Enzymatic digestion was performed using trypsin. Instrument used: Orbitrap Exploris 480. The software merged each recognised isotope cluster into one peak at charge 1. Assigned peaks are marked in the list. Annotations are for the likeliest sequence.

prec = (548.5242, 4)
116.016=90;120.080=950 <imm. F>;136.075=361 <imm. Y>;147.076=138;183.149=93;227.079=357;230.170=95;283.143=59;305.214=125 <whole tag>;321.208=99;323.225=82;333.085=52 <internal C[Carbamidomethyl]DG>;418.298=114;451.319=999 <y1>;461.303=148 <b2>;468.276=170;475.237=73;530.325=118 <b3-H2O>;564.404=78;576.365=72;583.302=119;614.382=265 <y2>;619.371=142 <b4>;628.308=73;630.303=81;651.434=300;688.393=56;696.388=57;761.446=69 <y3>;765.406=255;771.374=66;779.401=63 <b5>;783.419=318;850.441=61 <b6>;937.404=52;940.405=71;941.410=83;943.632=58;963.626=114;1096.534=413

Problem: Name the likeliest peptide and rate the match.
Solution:
1. [TMTpro]-GVSAC[Carbamidomethyl]ATC[Carbamidomethyl]DGFFYK[TMTpro] | 0.99

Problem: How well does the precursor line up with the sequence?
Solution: Referenced to the computed m/z of 548.5256, the error is -2.6 ppm.

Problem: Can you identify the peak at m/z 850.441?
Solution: The peak at m/z 850.441 belongs to b6, i.e. the first 6 residues (GVSACA), charge 1+.

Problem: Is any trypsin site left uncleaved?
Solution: Zero missed sites.

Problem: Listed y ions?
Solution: y1, y2 and y3.